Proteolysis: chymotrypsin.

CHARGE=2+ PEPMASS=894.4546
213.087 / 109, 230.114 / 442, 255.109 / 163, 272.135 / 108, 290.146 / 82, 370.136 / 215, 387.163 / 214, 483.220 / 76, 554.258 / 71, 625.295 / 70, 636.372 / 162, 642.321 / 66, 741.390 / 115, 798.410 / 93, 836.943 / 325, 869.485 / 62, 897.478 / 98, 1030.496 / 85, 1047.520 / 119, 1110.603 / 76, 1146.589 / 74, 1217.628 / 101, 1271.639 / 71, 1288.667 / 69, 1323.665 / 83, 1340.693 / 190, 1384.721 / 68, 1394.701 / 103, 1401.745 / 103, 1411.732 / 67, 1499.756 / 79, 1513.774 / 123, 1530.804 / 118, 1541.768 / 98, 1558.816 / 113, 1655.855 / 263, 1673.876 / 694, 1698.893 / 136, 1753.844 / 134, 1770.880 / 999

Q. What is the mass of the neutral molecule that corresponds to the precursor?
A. The calculation (m/z − 1.00728) × 2 returns 1786.895 Da.

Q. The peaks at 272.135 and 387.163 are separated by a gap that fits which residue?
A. The two peaks differ by 115.028; this matches aspartate (D), residue mass 115.027.

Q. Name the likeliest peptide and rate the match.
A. DRDLAAVGVGRTEAFPN, almost certain

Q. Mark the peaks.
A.
ion	m/z
y2	230.114
y16^2+	836.943
b16	1655.855
b3-NH3	370.136
b3	387.163
b13	1340.693
b2-NH3	255.109
y10	1047.520
b7	741.390
y2-NH3	213.087
b2	272.135
y14	1401.745
b14-NH3	1394.701
y12	1217.628
b9	897.478
b15-NH3	1541.768
b8	798.410
y10-NH3	1030.496
b13-NH3	1323.665
y15-NH3	1499.756
b11	1110.603
b4-NH3	483.220
y11	1146.589
b5-NH3	554.258
y13-NH3	1271.639
b6-NH3	625.295
y13	1288.667
y14-NH3	1384.721
b14	1411.732
b6	642.321
a9	869.485